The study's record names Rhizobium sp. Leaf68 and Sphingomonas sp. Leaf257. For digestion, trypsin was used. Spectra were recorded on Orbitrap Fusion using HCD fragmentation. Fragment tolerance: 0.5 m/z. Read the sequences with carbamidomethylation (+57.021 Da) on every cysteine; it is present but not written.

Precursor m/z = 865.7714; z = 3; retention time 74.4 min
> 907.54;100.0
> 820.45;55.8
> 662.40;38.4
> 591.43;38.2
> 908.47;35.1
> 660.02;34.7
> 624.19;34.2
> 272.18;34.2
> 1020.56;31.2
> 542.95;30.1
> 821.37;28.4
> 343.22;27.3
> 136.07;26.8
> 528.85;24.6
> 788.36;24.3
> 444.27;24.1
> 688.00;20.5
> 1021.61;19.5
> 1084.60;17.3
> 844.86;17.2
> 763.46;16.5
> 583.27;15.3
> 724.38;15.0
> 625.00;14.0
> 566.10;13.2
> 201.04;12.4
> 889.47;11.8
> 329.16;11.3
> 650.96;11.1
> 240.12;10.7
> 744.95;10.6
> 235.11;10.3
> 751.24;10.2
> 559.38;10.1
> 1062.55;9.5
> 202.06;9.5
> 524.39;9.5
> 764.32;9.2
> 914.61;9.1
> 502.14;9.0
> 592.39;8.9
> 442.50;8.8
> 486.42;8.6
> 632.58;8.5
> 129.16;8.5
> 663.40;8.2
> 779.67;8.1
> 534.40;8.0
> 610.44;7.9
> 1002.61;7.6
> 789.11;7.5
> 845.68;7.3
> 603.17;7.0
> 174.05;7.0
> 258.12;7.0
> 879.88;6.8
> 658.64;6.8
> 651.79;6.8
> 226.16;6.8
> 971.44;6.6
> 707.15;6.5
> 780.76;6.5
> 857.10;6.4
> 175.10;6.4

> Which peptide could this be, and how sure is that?
NSPQRPAYGLYAEQLSGTAFTAPR
Estimated probability: 0.99

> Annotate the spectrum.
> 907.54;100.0 y9
> 820.45;55.8 y8
> 662.40;38.4 y6
> 591.43;38.2 y5
> 908.47;35.1 y9 isotope
> 660.02;34.7 b12 2+
> 624.19;34.2 b11 2+
> 272.18;34.2 y2
> 1020.56;31.2 y10
> 542.95;30.1 b10 2+
> 821.37;28.4 y8 isotope
> 343.22;27.3 y3
> 136.07;26.8 immonium Y
> 528.85;24.6 unassigned
> 788.36;24.3 b14 2+
> 444.27;24.1 y4
> 688.00;20.5 unassigned
> 1021.61;19.5 y10 isotope
> 1084.60;17.3 b10
> 844.86;17.2 b15 2+
> 763.46;16.5 y7
> 583.27;15.3 b5
> 724.38;15.0 b13 2+
> 625.00;14.0 unassigned
> 566.10;13.2 unassigned
> 201.04;12.4 unassigned
> 889.47;11.8 y9-H2O
> 329.16;11.3 unassigned
> 650.96;11.1 b12-H2O 2+
> 240.12;10.7 unassigned
> 744.95;10.6 unassigned
> 235.11;10.3 unassigned
> 751.24;10.2 unassigned
> 559.38;10.1 unassigned
> 1062.55;9.5 unassigned
> 202.06;9.5 unassigned
> 524.39;9.5 unassigned
> 764.32;9.2 y7 isotope
> 914.61;9.1 unassigned
> 502.14;9.0 unassigned
> 592.39;8.9 y5 isotope
> 442.50;8.8 unassigned
> 486.42;8.6 b9 2+
> 632.58;8.5 unassigned
> 129.16;8.5 unassigned
> 663.40;8.2 y6 isotope
> 779.67;8.1 unassigned
> 534.40;8.0 unassigned
> 610.44;7.9 unassigned
> 1002.61;7.6 y10-H2O
> 789.11;7.5 unassigned
> 845.68;7.3 unassigned
> 603.17;7.0 unassigned
> 174.05;7.0 a2
> 258.12;7.0 unassigned
> 879.88;6.8 unassigned
> 658.64;6.8 unassigned
> 651.79;6.8 unassigned
> 226.16;6.8 unassigned
> 971.44;6.6 b9
> 707.15;6.5 unassigned
> 780.76;6.5 unassigned
> 857.10;6.4 unassigned
> 175.10;6.4 unassigned

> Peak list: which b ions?
b5, b9, b10, b11, b12, b13, b14 and b15.